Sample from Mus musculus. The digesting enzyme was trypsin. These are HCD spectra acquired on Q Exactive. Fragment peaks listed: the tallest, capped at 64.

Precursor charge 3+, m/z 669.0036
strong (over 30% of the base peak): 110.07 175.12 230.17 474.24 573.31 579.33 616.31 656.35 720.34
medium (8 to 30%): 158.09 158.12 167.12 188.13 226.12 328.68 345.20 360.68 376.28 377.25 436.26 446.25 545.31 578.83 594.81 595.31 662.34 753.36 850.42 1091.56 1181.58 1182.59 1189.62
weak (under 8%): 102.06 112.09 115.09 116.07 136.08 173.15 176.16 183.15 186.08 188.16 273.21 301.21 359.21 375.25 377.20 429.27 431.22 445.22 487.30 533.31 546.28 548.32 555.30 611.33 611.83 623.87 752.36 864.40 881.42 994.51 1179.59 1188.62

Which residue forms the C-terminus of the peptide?
R, arginine.

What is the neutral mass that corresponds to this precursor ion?
The calculation (m/z − 1.00728) × 3 returns 2003.989 Da.

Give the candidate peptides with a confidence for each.
  (tmt)-DEVM(ox)PPPLQHPQTDR, almost certain, 99%

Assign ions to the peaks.
573.31 b3, 175.12 y1, 230.17 cleaved tag, 110.07 Imm-H, 616.31 y5, 474.24 b2, 656.35 b4-CH4SO, 720.34 b4, 345.20 b1, 545.31 a3, 1091.56 y9, 753.36 y6, 595.31 y10²⁺ iso1, 446.25 a2, 594.81 y10²⁺, 226.12 internal PQ, 158.09 y1-NH3, 1189.62 y10 iso1, 436.26 internal PPLQ, 546.28 y9²⁺, 1188.62 y10, 102.06 Imm-E, 555.30 b3-H2O, 994.51 y8, 112.09 Imm-R-NH3, 881.42 y7, 533.31 internal PPPLQ, 864.40 y7-NH3

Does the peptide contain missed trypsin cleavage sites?
Missed cleavages: none.